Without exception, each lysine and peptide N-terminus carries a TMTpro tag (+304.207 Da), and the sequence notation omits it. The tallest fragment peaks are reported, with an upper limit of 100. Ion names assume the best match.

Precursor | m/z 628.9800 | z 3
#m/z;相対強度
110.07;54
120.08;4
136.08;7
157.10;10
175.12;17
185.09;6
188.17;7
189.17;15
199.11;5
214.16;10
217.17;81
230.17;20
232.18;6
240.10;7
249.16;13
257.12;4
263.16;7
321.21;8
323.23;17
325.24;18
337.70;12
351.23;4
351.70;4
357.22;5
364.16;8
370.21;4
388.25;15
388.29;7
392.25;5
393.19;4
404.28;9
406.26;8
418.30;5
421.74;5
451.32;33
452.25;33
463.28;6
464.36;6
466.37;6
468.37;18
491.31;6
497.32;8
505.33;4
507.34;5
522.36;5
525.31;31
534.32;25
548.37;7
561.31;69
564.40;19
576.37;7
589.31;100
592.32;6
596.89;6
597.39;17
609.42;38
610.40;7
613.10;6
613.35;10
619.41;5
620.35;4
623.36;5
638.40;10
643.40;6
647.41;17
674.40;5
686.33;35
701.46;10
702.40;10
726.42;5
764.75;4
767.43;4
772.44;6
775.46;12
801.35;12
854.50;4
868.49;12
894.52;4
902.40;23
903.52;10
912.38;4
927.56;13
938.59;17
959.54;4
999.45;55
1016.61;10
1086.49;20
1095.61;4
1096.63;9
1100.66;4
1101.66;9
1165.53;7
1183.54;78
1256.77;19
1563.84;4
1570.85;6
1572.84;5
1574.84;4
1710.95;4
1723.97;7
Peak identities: 175.12 is y(1) +R | 686.33 is y(5) | 801.35 is y(6) +D | 902.40 is y(7) +T | 999.45 is y(8) +P | 1086.49 is y(9) +S | 1183.54 is y(10) +P | 452.25 is b(1) +M(+15.99) | 589.31 is b(2) +H | 702.40 is b(3) +L | 351.70 is b(3)(2+) | 1165.53 is y(10)-18 | 525.31 is b(2)-64 | 638.40 is b(3)-64 | 561.31 is a(2) | 674.40 is a(3) | 110.07 is Imm-H | 120.08 is Imm-F | 136.08 is Imm-Y
Possible sequences:
1. M(+15.99)HLPSPTDSNFYR	0.99
Calculated monoisotopic mass: 1883.9161 Da
Error: +1.1 ppm
Bond coverage: 9 of 12

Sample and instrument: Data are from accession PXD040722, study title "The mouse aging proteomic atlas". Sample source (organism): Mus musculus. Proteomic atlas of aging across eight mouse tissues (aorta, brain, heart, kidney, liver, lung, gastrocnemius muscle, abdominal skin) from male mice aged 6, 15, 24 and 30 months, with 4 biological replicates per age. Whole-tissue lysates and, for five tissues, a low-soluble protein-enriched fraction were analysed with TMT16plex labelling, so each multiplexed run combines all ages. Conditions of this sample: strain: C57BL/6J; genotype: wild type; mixed in run: ages 6, 15, 24 and 30 months. Digested with trypsin. Mass spectrometer used: Orbitrap Fusion Lumos.